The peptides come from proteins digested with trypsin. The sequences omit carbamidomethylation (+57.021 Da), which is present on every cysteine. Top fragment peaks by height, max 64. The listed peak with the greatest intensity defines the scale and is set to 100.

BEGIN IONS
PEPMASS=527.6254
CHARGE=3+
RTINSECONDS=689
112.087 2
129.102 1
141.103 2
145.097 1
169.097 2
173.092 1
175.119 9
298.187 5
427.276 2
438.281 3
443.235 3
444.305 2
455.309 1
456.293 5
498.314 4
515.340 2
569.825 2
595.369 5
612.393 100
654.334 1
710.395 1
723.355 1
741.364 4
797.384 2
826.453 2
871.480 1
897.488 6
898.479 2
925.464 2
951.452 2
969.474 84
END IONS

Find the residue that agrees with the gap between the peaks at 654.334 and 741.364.
Here the gap is 87.030, a match for serine (S) with its residue mass of 87.032.

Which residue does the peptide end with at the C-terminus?
Arginine, written R.

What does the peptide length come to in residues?
Residues: 14.

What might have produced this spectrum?
ATNRPNSIDPALRR
Confidence: 99%

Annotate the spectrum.
612.393: y5
969.474: b9
175.119: y1
298.187: y5-NH3^2+
595.369: y5-NH3
741.364: b7
498.314: y4-NH3
438.281: int PALR
443.235: b4
515.340: y4
141.103: int PA-CO
444.305: y3
427.276: y3-NH3
112.087: imm. R-NH3
569.825: y10^2+
169.097: int PA
145.097: a2
723.355: b7-H2O
173.092: b2
710.395: y6-NH3
654.334: b6

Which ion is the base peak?
The signal at m/z 612.393 corresponds to y5, namely the last 5 residues (PALRR), charge 1+.

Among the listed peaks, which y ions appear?
y1, y3, y4, y5 and y10.

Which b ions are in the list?
b2, b4, b6, b7 and b9.